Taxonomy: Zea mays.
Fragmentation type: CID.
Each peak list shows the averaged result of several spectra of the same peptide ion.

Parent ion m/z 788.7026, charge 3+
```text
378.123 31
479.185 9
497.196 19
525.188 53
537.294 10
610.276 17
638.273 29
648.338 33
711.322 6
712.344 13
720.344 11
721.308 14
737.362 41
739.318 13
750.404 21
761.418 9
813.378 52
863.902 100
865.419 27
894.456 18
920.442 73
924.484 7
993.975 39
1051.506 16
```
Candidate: N(+0.98)DFFITGESYAGHYIPAFASR (90%)
Elemental formula: C110H150N26O33
Monoisotopic mass: 2363.0859 Da
What each peak is: 378.12 -> b3; 497.20 -> a4; 525.19 -> b4; 610.28 -> a5; 638.27 -> b5; 648.34 -> y6; 711.32 -> a6; 720.34 -> y13++; 721.31 -> b6-H2O; 739.32 -> b6; 761.42 -> y7; 813.38 -> y15++; 863.90 -> y16++; 920.44 -> y17++; 924.48 -> y8; 993.98 -> y18++